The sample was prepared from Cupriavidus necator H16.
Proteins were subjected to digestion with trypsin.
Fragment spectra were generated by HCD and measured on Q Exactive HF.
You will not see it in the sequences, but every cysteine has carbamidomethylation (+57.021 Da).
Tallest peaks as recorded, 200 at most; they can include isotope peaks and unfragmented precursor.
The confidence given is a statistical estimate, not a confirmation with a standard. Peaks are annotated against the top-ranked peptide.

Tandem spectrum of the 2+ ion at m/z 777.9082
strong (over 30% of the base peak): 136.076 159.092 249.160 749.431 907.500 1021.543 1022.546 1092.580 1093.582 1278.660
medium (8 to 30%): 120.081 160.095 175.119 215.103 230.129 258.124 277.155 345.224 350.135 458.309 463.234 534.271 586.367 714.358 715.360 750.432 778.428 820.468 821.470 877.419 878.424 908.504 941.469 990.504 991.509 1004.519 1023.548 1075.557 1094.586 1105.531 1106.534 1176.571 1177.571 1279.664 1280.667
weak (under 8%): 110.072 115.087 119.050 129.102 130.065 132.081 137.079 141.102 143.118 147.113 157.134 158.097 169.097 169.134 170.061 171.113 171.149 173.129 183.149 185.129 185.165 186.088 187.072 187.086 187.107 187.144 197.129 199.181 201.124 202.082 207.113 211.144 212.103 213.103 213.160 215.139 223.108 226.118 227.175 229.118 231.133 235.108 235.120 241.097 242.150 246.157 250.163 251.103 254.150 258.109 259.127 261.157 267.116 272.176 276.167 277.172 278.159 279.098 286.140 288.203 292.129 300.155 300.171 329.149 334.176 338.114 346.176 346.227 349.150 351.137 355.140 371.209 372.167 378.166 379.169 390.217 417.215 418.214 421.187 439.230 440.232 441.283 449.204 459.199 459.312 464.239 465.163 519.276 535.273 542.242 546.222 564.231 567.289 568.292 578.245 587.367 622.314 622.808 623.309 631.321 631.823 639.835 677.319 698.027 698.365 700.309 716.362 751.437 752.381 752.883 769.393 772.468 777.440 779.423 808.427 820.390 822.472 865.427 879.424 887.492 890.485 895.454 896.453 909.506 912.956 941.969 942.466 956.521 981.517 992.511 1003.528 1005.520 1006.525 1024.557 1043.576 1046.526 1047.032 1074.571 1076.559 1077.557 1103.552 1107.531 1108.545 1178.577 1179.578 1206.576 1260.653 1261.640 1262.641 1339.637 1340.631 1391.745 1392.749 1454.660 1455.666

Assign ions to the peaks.
- y1, 175.119
- y2, 288.203
- y3, 345.224
- y4, 458.309
- y5, 586.367
- y6, 749.431
- y7, 820.468
- y8, 907.500
- y9, 1021.543
- y10, 1092.580
- y11, 1278.660
- y11^2, 639.835
- y12, 1391.745
- b2, 277.155
- b3, 463.234
- b4, 534.271
- y4-NH3, 441.283
- y9-H2O, 1003.528
- y9-NH3, 1004.519
- y10-H2O, 1074.571
- y10-NH3, 1075.557
- y11-H2O, 1260.653
- y11-NH3, 1261.640
- y11-NH3^2, 631.321
- a2, 249.160
- p-NH3^2, 769.393
- internal LG-CO, 143.118
- internal LG, 171.113
- internal AN, 186.088
- internal NS, 202.082
- internal AY-CO, 207.113
- internal WA-CO, 230.129
- internal AY, 235.108
- internal QL, 242.150
- internal WA, 258.124
- internal LW-CO, 272.176
- internal YQ, 292.129
- internal LW, 300.171
- internal LWA, 371.209
- internal WAN, 372.167
- internal WANS, 459.199
- Imm-Y, 136.076
- Imm-W, 159.092
- Imm-Y 13C, 137.079
- Imm-W 13C, 160.095
- internal WA-CO 13C, 231.133
- a2 13C, 250.163
- internal WA 13C, 259.127
- b2 13C, 278.159
- y3 13C, 346.227
- y4 13C, 459.312
- b3 13C, 464.239
- b4 13C, 535.273
- y5 13C, 587.367
- y11-NH3^2 13C, 631.823
- y6 13C, 750.432
- y6 13C2, 751.437
- y7 13C, 821.470
- y7 13C2, 822.472
- y8 13C, 908.504
- y8 13C2, 909.506
- y9-NH3 13C, 1005.520
- y9-NH3 13C2, 1006.525
- y9 13C, 1022.546
- y9 13C2, 1023.548
- y9 13C3, 1024.557
- y10-NH3 13C, 1076.559
- y10-NH3 13C2, 1077.557
- y10 13C, 1093.582
- y10 13C2, 1094.586
- y11-NH3 13C, 1262.641
- y11 13C, 1279.664
- y11 13C2, 1280.667
- y12 13C, 1392.749

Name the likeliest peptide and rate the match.
YLWANSAYQLGLR
Posterior probability: 99%
Likely also present: VDYADLYFQYTR/2 at m/z 777.37, with b2 215.103, y2 276.167, b3 378.166, y3 439.230, b4 449.204, b5 564.231, y4 567.289, b6 677.319, y5 714.358, y6 877.419, y7 990.504, y8 1105.531, y9 1176.571, y10 1339.637, y11 1454.660